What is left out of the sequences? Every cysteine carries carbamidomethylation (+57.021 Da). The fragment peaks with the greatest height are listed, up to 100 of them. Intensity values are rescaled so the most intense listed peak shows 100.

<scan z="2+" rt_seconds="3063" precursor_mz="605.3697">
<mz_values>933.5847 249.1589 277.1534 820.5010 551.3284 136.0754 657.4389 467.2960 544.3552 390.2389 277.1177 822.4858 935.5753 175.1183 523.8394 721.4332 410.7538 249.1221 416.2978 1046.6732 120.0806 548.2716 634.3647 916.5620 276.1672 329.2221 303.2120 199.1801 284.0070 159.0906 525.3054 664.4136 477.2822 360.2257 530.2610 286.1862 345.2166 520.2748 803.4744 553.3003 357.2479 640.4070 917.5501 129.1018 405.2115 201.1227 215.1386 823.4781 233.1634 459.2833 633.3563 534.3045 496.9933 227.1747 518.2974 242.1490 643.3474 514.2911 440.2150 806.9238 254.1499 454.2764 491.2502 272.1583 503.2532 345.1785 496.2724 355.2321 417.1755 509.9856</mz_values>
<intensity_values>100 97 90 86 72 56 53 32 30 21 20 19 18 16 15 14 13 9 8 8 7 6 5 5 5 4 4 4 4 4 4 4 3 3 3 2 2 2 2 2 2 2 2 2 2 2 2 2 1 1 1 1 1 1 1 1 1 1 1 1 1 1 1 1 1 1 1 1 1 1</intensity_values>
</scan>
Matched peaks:
* 175.1183 = y1
* 303.2120 = y2
* 416.2978 = y3
* 544.3552 = y4
* 657.4389 = y5
* 329.2221 = y5^2+
* 820.5010 = y6
* 410.7538 = y6^2+
* 933.5847 = y7
* 467.2960 = y7^2+
* 1046.6732 = y8
* 523.8394 = y8^2+
* 277.1534 = b2
* 390.2389 = b3
* 553.3003 = b4
* 286.1862 = y2-NH3
* 640.4070 = y5-NH3
* 803.4744 = y6-NH3
* 916.5620 = y7-NH3
* 249.1589 = a2
* 525.3054 = a4
* 199.1801 = internal LL-CO
* 227.1747 = internal LL
* 242.1490 = internal LQ
* 355.2321 = internal LQI
* 405.2115 = internal YLQ
* 518.2974 = internal LYLQ
* 136.0754 = immonium Y
Peptide: YLLYLQIKR
Conf.: 99%
Error: -2.7 ppm
Share of listed intensity explained: 74%
Bond coverage: 8 of 8
Protein match: FERM domain-containing protein 3 (FRMD3, A2A2Y4)
Species: Homo sapiens
Neutral mass: 1208.725 Da
Residues the ladder does not order: none

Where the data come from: Species of origin: Homo sapiens. The digest was prepared with trypsin. Fragmentation used: HCD.